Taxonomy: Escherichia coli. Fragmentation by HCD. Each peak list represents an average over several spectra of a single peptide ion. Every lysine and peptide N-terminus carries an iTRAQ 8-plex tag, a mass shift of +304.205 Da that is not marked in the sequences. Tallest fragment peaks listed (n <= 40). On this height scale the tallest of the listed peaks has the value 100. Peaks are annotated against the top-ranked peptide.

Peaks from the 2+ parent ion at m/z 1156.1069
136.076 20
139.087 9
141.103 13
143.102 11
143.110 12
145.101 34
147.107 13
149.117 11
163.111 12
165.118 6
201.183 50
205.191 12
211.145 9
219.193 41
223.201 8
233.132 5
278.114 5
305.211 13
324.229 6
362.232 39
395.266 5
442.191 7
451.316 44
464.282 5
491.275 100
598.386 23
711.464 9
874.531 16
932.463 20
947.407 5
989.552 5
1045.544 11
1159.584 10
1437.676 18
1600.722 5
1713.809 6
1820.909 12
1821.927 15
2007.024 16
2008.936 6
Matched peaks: 451.316 y1 +K | 598.386 y2 +F | 711.464 y3 +L | 874.531 y4 +Y | 989.552 y5 +D | 1820.909 y13 | 362.232 b1 +G | 491.275 b2 +E | 932.463 b7 | 1045.544 b8 +I | 1159.584 b9 +N | 1437.676 b11 +YD | 1600.722 b12 +Y | 1713.809 b13 +L | 278.114 int(NY) | 442.191 int(PGTGE) | 136.076 immonium Y | 305.211 tag ion | 1821.927 y13 isotope
Likeliest peptide: GEPGTGEINYDYLFK
Match probability: 99%
Mods: only the fixed ones; Formula: C92[13C]14H159N23[15N]2O32; Theoretical neutral mass: 2310.1993 Da; Explained intensity: 57%; Source protein: Hydroxypyruvate isomerase (hyi, P30147); Residues: 212-226; Organism: Escherichia coli; Order taken from the database: P3-E7